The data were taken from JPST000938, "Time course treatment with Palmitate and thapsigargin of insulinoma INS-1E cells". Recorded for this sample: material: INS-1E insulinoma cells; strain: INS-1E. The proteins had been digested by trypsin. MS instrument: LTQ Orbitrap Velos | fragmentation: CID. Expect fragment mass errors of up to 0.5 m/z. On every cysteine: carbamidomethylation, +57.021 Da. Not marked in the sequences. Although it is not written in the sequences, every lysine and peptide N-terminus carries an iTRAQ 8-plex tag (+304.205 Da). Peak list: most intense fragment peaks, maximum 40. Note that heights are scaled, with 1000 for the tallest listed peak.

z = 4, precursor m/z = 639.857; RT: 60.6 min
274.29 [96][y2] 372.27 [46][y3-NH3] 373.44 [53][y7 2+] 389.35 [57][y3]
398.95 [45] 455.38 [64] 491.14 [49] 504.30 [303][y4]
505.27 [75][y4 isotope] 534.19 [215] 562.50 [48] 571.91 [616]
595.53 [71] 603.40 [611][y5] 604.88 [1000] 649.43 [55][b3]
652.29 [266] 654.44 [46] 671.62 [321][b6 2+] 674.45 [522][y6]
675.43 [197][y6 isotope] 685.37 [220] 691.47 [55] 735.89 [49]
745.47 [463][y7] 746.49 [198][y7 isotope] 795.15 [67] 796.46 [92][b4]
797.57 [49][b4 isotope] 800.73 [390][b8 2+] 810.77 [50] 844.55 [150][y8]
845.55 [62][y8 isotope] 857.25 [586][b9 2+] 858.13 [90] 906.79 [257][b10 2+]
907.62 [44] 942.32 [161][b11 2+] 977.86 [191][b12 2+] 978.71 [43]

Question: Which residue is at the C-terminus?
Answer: Arginine, written R.

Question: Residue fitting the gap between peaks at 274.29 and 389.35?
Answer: The difference is 115.06, which corresponds to aspartate (D), residue mass 115.03.

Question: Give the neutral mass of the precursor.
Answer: Neutral mass: 2555.399 Da; formula: (m/z − 1.00728) × 4.

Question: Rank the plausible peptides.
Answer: ESQFLKEELVAAVDDVR
Chance of being right: 99%
Runners-up: n/a

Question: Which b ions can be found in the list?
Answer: b3, b4, b6, b8, b9, b10, b11 and b12.